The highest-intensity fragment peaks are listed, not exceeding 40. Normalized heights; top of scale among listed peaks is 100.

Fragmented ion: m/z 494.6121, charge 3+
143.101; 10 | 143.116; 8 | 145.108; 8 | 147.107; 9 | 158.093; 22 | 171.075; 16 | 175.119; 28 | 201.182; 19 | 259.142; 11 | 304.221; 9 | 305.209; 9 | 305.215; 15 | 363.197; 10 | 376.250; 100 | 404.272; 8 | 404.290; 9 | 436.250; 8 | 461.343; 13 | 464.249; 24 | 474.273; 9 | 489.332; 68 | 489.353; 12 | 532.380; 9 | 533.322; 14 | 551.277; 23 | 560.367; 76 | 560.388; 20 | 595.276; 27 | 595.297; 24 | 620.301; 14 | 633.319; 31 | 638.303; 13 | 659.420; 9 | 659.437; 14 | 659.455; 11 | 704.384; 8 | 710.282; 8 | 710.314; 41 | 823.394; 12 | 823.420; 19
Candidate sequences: {"(itraq8)-ALAVLDMTSTR": 0.99}
Mods: an iTRAQ 8-plex tag on the N-terminus; Precursor error: -5.5 ppm; Share of listed intensity explained: 59%; Bond coverage: 9 of 10; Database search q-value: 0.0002; Precursor neutral mass: 1480.814 Da
Identified fragments:
143.101; 10 (n/a) | 143.116; 8 (n/a) | 145.108; 8 (n/a) | 147.107; 9 (n/a) | 158.093; 22 (y1-NH3) | 171.075; 16 (n/a) | 175.119; 28 (y1) | 201.182; 19 (n/a) | 259.142; 11 (y2-NH3) | 304.221; 9 (n/a) | 305.209; 9 (n/a) | 305.215; 15 (intact tag) | 363.197; 10 (y3) | 376.250; 100 (b1) | 404.272; 8 (n/a) | 404.290; 9 (n/a) | 436.250; 8 (n/a) | 461.343; 13 (a2) | 464.249; 24 (y4) | 474.273; 9 (n/a) | 489.332; 68 (b2) | 489.353; 12 (n/a) | 532.380; 9 (a3) | 533.322; 14 (n/a) | 551.277; 23 (n/a) | 560.367; 76 (b3) | 560.388; 20 (n/a) | 595.276; 27 (n/a) | 595.297; 24 (y5) | 620.301; 14 (n/a) | 633.319; 31 (n/a) | 638.303; 13 (n/a) | 659.420; 9 (n/a) | 659.437; 14 (b4) | 659.455; 11 (n/a) | 704.384; 8 (n/a) | 710.282; 8 (n/a) | 710.314; 41 (y6) | 823.394; 12 (y7) | 823.420; 19 (n/a)

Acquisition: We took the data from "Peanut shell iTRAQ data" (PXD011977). Sample organism: Arachis hypogaea. Conditions of this sample: run type: fraction series; material: shell; extract: high-pH reversed-phase peptide fraction; itraq channels: mixed treatment conditions. Protease for the digest: trypsin. Instrument | TripleTOF 5600.